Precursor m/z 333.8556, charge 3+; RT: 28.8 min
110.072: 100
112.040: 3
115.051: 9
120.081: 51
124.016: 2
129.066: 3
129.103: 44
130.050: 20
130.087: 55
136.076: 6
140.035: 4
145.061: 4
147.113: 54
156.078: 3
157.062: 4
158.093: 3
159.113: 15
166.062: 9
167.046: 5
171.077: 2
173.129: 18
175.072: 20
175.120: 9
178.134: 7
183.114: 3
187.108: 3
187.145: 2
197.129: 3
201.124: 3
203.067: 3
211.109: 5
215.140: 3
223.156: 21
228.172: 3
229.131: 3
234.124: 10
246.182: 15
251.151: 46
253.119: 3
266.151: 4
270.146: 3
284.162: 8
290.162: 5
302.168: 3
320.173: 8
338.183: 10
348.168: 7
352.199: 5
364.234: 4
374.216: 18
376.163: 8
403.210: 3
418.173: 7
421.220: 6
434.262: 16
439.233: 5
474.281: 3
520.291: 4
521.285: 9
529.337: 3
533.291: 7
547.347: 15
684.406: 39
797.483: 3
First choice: DSLHLTSVK (99%)
Molecular formula: C43H74N12O15
Monoisotopic mass: 998.5397 Da
Share of listed intensity explained: 66%
Bonds covered: 6 of 8
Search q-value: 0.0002
Protein match: Selenium-dependent molybdenum hydroxylase 1 (HMPREF9195_00863, A0AA87NTT9)
Position in protein: 36-44
Stretches of unproven order: D1-S2, T6-S7
Identified fragments:
imm. H: 110.072
y1-H2O: 129.103
y1-NH3: 130.087
y1: 147.113
int SV-CO: 159.113
int SL-CO: 173.129
a2: 175.072
int SL-H2O: 183.114
int SV: 187.108
int LT-CO: 187.145
int LT-H2O: 197.129
int SL: 201.124
b2: 203.067
int LT: 215.140
int LH-CO: 223.156
y2-H2O: 228.172
y2: 246.182
int LH: 251.151
int SLH-H2O: 320.173
int SLH: 338.183
int HLT: 352.199
int LHL: 364.234
y4: 434.262
int HLTS: 439.233
y5-H2O: 529.337
y5: 547.347
y6: 684.406
y7: 797.483

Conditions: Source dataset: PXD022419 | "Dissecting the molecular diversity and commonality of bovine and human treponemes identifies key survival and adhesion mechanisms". Conditions of this sample: material: cell pellet. Proteolysis: trypsin. The spectra were recorded on Q Exactive.